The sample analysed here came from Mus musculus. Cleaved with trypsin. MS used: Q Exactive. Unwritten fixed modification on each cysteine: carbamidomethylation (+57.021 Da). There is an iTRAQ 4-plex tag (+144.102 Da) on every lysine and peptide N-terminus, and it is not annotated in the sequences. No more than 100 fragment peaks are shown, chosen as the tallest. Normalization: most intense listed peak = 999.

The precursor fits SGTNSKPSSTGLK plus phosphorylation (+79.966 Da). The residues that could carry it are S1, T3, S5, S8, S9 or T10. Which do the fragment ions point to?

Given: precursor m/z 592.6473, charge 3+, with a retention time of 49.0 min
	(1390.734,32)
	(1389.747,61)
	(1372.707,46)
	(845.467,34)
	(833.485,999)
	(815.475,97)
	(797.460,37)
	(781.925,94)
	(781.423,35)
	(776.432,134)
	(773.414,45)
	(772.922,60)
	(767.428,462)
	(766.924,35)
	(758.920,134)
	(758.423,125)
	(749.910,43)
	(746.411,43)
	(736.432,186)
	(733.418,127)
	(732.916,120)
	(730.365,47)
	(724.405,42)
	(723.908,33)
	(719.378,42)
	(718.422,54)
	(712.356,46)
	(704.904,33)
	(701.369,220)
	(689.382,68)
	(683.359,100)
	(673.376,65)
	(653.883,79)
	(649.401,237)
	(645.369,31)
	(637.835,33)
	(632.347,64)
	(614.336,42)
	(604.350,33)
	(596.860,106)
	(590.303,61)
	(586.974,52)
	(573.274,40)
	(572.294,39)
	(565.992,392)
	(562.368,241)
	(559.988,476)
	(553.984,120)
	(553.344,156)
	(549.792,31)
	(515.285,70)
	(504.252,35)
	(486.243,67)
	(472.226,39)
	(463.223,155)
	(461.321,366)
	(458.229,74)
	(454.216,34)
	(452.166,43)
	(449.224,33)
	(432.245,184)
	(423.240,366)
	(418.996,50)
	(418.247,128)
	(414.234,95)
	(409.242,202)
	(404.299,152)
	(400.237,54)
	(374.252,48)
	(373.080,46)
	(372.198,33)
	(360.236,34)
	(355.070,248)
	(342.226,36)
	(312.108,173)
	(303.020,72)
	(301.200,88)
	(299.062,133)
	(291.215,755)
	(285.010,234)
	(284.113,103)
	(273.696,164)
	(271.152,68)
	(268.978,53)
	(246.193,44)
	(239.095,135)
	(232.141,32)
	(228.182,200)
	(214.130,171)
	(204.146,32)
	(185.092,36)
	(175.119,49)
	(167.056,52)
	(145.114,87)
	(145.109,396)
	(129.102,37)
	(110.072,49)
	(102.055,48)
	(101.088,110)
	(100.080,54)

The peptide is S(ph)GTNSKPSSTGLK; the site is S1. It is S1, and not T3, that fits b1 at 312.108 and y12^2 at 732.916. Supporting ion data: b1 at 312.108, y9^2 at 596.860 and y12^2 at 732.916. Fit: S1, not S5. Checked against b1 at 312.108, y6 at 736.432 and y7 at 833.485: S1 fits, no fit for S8.

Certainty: 0.95
Peak annotations: 145.109 whole tag, 185.092 internal PS, 271.152 b2-H3PO4, 284.113 a1, 291.215 y1, 312.108 b1, 342.226 internal SK-H2O, 360.236 internal SK, 372.198 b3-H3PO4, 404.299 y2, 423.240 b6-H3PO4^2, 452.166 b3-H2O, 461.321 y3, 463.223 b6-H2O^2, 472.226 b6^2, 486.243 b4-H3PO4, 515.285 b8-H3PO4^2, 553.344 y8^2, 559.988 parent-H3PO4^3, 562.368 y4, 573.274 b5-H3PO4, 586.974 parent-NH3^3, 596.860 y9^2, 637.835 b11-H3PO4^2, 645.369 y10-NH3^2, 649.401 y5, 653.883 y10^2, 718.422 y6-H2O, 723.908 y12-H2O^2, 724.405 y12-NH3^2, 732.916 y12^2, 733.418 y12^2 iso1, 736.432 y6, 815.475 y7-H2O, 833.485 y7, 845.467 b6-H3PO4